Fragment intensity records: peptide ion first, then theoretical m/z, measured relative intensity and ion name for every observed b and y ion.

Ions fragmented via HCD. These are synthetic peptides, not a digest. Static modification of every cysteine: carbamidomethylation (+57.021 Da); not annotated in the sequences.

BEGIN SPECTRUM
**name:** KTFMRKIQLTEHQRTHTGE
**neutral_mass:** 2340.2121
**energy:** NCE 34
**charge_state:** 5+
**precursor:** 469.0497
ProductMz    abundance    assignment
--------------------------------------
148.060      999          y1
205.082      466          y2
230.150      11           b2
306.130      233          y3
332.684      55           b5^2+
377.218      44           b3
414.702      44           y7^2+
443.188      33           y4
483.231      355          y8^2+
505.282      55           b12^3+
547.752      155          y9^2+
598.276      311          y10^2+
654.818      167          y11^2+
655.674      233          y16^3+
664.360      200          b5
679.371      44           b16^3+
700.337      67           y6
704.697      55           y17^3+
828.396      89           y7
END SPECTRUM

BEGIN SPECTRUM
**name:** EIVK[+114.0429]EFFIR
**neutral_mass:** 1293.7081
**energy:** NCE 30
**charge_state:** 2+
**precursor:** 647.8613
ProductMz    abundance    assignment
--------------------------------------
175.119      300          y1
243.134      380          b2
288.203      180          y2
342.202      100          b3
435.271      300          y3
477.264      400          y6^2+
526.798      899          y7^2+
582.340      709          y4
583.340      150          y8^2+
584.340      30           b4
711.382      999          y5
713.383      20           b5
860.451      10           b6
953.520      789          y6
1052.589     579          y7
1120.604     20           b8
END SPECTRUM

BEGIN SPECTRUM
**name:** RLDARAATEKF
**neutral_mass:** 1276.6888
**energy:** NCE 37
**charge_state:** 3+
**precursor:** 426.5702
ProductMz    abundance    assignment
--------------------------------------
166.086      829          y1
270.192      90           b2
294.181      100          y2
306.682      240          b5^2+
342.201      90           b6^2+
377.720      190          b7^2+
385.219      999          b3
428.243      310          b8^2+
447.246      30           y8^2+
456.257      100          b4
492.765      559          b9^2+
524.271      10           y4
556.812      360          b10^2+
683.395      20           b6
754.432      20           b7
END SPECTRUM

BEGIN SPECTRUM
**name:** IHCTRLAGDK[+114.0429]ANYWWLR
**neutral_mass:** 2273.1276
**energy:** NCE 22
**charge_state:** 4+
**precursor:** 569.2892
ProductMz    abundance    assignment
--------------------------------------
175.119      90           y1
251.150      370          b2
288.203      190          y2
330.684      80           y4^2+
334.668      30           b5^2+
411.181      40           b3
412.216      160          y5^2+
422.884      40           b10^3+
426.729      50           b7^2+
446.563      230          b11^3+
469.238      60           y6^2+
474.282      859          y3
484.577      290          b12^3+
512.753      120          b9^2+
536.276      50           y12^3+
538.932      539          b13^3+
600.958      320          b14^3+
621.992      50           y14^3+
625.825      60           y8^2+
660.362      999          y4
668.330      210          b5
669.341      220          b11^2+
675.336      729          y15^3+
683.339      50           y9^2+
711.849      150          y10^2+
721.022      260          y16^3+
726.362      210          b12^2+
781.414      70           b6
807.894      130          b13^2+
823.425      410          y5
937.468      270          y6
END SPECTRUM

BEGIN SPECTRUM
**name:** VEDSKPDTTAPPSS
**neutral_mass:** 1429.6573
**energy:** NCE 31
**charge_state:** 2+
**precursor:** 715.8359
ProductMz    abundance    assignment
--------------------------------------
193.082      10           y2
229.118      50           b2
290.135      170          y3
344.145      20           b3
387.187      999          y4
431.177      30           b4
458.225      30           y5
487.227      10           b9^2+
559.272      30           y6
571.272      10           b11^2+
656.325      10           b6
771.352      20           b7
872.400      20           y9
973.447      30           b9
1044.484     240          b10
1141.537     20           b11
1202.554     30           y12
END SPECTRUM

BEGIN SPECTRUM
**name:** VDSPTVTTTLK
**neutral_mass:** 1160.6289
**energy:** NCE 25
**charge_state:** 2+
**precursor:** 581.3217
ProductMz    abundance    assignment
--------------------------------------
147.113      54           y1
215.103      702          b2
260.197      27           y2
302.135      310          b3
361.245      27           y3
382.232      27           y7^2+
430.758      945          y8^2+
462.292      81           y4
474.274      999          y9^2+
563.340      162          y5
662.408      108          y6
763.456      175          y7
860.509      405          y8
947.541      338          y9
1062.568     175          y10
END SPECTRUM

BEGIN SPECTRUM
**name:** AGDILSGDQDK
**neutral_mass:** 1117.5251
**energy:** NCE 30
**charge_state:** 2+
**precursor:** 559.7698
ProductMz    abundance    assignment
--------------------------------------
129.066      80           b2
147.113      20           y1
244.093      629          b3
262.140      50           y2
357.177      260          b4
390.198      70           y3
470.261      70           b5
505.225      40           y4
562.247      280          y5
649.279      979          y6
762.363      999          y7
875.447      110          y8
990.474      70           y9
1047.495     40           y10
END SPECTRUM

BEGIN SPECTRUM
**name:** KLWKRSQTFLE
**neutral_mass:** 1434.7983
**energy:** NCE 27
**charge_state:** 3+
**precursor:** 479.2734
ProductMz    abundance    assignment
--------------------------------------
148.060      599          y1
242.186      20           b2
261.145      130          y2
464.280      10           b7^2+
514.804      60           b8^2+
588.338      869          b9^2+
644.880      999          b10^2+
654.359      20           y10^2+
END SPECTRUM

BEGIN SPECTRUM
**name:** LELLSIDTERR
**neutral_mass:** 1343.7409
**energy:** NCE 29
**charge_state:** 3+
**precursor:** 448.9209
ProductMz    abundance    assignment
--------------------------------------
166.114      10           y2^2+
175.119      70           y1
243.134      270          b2
281.159      120          y4^2+
331.220      70           y2
338.672      20           y5^2+
356.218      30           b3
395.214      30           y6^2+
438.730      250          y7^2+
495.272      360          y8^2+
551.814      999          y9^2+
561.310      50           y4
616.336      460          y10^2+
676.337      30           y5
876.453      40           y7
END SPECTRUM

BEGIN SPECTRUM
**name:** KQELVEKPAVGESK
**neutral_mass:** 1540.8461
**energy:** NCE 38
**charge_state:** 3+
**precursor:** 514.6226
ProductMz    abundance    assignment
--------------------------------------
147.113      208          y1
234.145      541          y2
257.161      104          b2
344.187      312          y7^2+
363.187      42           y3
386.203      104          b3
408.235      62           y8^2+
420.209      416          y4
499.287      167          b4
519.277      437          y5
590.314      416          y6
598.356      167          b5
643.354      42           y12^2+
687.367      999          y7
698.378      42           b13^2+
727.398      104          b6
815.462      83           y8
855.493      21           b7
944.505      83           y9
1043.573     42           y10
END SPECTRUM

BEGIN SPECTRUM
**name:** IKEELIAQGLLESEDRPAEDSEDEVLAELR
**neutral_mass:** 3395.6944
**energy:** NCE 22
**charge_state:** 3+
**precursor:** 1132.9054
ProductMz    abundance    assignment
--------------------------------------
175.119      62           y1
242.186      175          b2
288.203      150          y2
371.229      87           b3
417.246      50           y3
500.271      137          b4
613.356      350          b5
726.440      587          b6
797.477      325          b7
829.478      100          y7
864.924      450          y15^2+
912.989      200          b16^2+
922.437      112          y16^2+
925.535      400          b8
982.557      87           b9
986.958      75           y17^2+
1030.474     400          y18^2+
1061.555     75           b19^2+
1151.538     350          y20^2+
1160.579     250          y10
1208.080     87           y21^2+
1236.590     824          y22^2+
1284.619     100          b23^2+
1300.620     437          y23^2+
1336.138     999          y24^2+
1392.680     575          y25^2+
1398.675     62           b25^2+
1449.222     187          y26^2+
1555.257     112          b28^2+
1578.265     387          y28^2+
1668.869     50           b15
END SPECTRUM

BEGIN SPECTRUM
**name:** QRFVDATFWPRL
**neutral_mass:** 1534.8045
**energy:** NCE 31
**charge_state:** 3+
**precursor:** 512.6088
ProductMz    abundance    assignment
--------------------------------------
132.102      260          y1
193.132      50           y3^2+
285.167      40           b2
286.171      60           y4^2+
323.669      80           b5^2+
359.188      60           b6^2+
359.705      20           y5^2+
385.256      999          y3
409.711      40           b7^2+
410.229      30           y6^2+
432.235      40           b3
531.304      70           b4
571.335      809          y4
646.331      330          b5
717.368      310          b6
718.404      579          y5
818.416      260          b7
819.451      180          y6
890.488      40           y7
965.484      190          b8
END SPECTRUM